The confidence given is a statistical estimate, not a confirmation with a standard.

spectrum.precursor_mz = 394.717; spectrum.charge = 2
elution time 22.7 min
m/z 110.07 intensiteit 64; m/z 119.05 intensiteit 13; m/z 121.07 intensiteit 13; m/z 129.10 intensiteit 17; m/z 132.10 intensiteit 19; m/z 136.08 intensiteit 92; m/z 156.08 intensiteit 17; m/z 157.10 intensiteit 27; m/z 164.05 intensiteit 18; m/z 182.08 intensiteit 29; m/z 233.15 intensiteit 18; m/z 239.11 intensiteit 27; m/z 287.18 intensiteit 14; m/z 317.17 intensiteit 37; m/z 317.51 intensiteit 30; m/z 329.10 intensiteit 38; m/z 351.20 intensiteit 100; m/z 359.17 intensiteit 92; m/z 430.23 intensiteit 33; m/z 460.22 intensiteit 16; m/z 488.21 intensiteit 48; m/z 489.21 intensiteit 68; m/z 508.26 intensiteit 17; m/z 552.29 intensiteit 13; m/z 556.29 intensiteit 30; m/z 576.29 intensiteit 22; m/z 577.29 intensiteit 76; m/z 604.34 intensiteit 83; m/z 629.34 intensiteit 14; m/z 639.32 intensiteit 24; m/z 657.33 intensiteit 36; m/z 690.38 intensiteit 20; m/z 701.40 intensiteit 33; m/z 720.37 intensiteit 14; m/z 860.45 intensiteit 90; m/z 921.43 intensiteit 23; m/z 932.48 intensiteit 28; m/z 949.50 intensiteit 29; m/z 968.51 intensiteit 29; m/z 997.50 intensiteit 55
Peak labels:
132.10: y1 +L
233.15: y2 +T
604.34: y5 +RNT
701.40: y6 +P
351.20: y6++
556.29: b5
657.33: b6 +T
430.23: y4-H2O
639.32: b6-H2O
157.10: a2
629.34: a6
Top hit: SPRNTTL 40%; alternatively SPGRGTTL 20%

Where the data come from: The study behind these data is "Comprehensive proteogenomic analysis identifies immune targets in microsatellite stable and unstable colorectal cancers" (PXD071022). Sample origin: Homo sapiens. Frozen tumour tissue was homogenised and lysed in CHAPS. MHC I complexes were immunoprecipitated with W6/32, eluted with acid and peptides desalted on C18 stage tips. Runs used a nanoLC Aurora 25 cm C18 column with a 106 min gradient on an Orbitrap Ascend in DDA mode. The peptides went into the measurement without being digested by a protease. Instrument = Orbitrap Ascend.